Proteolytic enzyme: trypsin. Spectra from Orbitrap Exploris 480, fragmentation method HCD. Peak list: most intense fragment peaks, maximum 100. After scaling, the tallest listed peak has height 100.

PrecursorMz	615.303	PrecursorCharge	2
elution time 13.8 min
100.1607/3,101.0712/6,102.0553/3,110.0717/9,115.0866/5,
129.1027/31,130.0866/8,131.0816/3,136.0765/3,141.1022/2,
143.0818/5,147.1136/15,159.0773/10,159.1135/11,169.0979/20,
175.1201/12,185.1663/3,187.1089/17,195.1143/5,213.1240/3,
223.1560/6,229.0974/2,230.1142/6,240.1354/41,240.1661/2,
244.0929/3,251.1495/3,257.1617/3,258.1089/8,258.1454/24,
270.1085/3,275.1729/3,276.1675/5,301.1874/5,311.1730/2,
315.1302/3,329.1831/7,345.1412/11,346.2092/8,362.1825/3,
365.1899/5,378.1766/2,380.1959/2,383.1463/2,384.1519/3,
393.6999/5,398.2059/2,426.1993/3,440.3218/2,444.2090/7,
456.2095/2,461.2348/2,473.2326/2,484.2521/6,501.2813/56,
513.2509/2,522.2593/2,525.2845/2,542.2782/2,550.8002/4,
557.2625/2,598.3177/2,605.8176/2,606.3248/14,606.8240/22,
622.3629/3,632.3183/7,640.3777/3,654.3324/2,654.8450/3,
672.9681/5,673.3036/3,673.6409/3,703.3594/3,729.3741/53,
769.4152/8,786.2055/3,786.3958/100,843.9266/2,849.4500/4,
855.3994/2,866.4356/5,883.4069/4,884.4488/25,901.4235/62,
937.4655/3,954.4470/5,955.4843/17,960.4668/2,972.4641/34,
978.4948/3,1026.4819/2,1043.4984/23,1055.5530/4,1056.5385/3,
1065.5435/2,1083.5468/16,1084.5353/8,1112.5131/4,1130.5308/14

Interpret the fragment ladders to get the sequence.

The precursor sits at m/z 615.303 with charge 2+, so the neutral mass is 1228.591 Da.

y series read C-terminus first; origin at water plus a proton (19.018):
y1 175.1201: +156.1023 = R
y2 276.1675: +101.0474 = T
y4 501.2813: +225.1138 = a gap, perhaps P + Q
y5 632.3183: +131.0370 = M
y6 729.3741: +97.0558 = P
y7 786.3958: +57.0217 = G
y8 901.4235: +115.0277 = D
y9 972.4641: +71.0406 = A
y10 1043.4984: +71.0343 = A
y11 1130.5308: +87.0324 = S
From the last y ion to the whole peptide (MH+): 99.07 = V

b fragments, read from the N-terminus, starting with one proton (1.007):
b2 187.1089: +186.1016 = a gap, perhaps S + V
b3 258.1454: +71.0365 = A
b4 329.1831: +71.0377 = A
b5 444.2090: +115.0259 = D
b 954.4470: +510.2380 = a stretch of undetermined residues
Subtract the last b ion from the whole peptide (MH+, less water): 257.14 = a gap, perhaps E + K, or R + T

From these steps alone: VSAADGPM<gap 225.1138>TR.

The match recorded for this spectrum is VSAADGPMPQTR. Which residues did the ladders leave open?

PQ weighs 225.111, for the gap of 225.1138.
Calculated mass 1228.587 Da; observed 1228.591 Da.

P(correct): 0.99
Ion assignments:
786.3958	y(7)
901.4235	y(8)
501.2813	y(4)
729.3741	y(6)
240.1354	b(3)-H2O
972.4641	y(9)
258.1454	b(3)
1043.4984	y(10)
169.0979	b(2)-H2O
187.1089	b(2)
1130.5308	y(11)
175.1201	y(1)
159.1135	a(2)
345.1412	int SAAD
159.0773	int SA
258.1089	int AAD
329.1831	b(4)
444.2090	b(5)
632.3183	y(5)
101.0712	immonium Q
230.1142	int QT
484.2521	y(4)-NH3
143.0818	int AA
276.1675	y(2)
954.4470	b(10)
365.1899	y(6)++
301.1874	a(4)
393.6999	y(7)++
115.0866	int AA-CO
1112.5131	y(11)-H2O
883.4069	y(8)-H2O
426.1993	b(5)-H2O
131.0816	int SA-CO
270.1085	int DGP
315.1302	int AADG
244.0929	int ADG
522.2593	y(10)++
557.2625	y(11)-NH3++
311.1730	b(4)-H2O
1026.4819	y(10)-NH3
513.2509	y(10)-H2O++